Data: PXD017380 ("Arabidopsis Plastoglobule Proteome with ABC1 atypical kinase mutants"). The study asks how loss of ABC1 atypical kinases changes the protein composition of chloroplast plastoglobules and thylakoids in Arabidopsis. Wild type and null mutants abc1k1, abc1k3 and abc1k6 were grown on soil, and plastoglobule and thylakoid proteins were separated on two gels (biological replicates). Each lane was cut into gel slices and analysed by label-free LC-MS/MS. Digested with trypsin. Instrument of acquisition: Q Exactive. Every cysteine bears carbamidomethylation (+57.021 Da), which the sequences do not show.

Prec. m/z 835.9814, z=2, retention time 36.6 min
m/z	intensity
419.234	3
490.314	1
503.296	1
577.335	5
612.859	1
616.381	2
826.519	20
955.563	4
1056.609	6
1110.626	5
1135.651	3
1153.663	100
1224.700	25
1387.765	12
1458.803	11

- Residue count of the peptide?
  Residue count: 15.

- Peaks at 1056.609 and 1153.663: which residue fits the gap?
  Delta = 97.054; match: proline (P) (residue mass 97.053).

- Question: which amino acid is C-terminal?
  The residue is arginine (R).

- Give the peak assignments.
  y4	503.296
y5 +L	616.381
y7 +PI	826.519
y8 +E	955.563
y9 +T	1056.609
y10 +P	1153.663
y10 2+	577.335
y11 +A	1224.700
y11 2+	612.859
y12 +Y	1387.765
y13 +A	1458.803
y10-H2O	1135.651
internal-LAYA	419.234

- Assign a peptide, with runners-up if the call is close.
  - VLAYAPTEPILVQTR [99%]

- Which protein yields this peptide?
  Protein COFACTOR ASSEMBLY OF COMPLEX C SUBUNIT B CCB3, chloroplastic (CCB3, Q8RWM7), residues 117 to 131 (shared; other genes: 2).

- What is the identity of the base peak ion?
  m/z 1153.663 is identified as y10, representing the last 10 residues (PTEPILVQTR), charge 1+.

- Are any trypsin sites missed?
  Missed cleavages: none.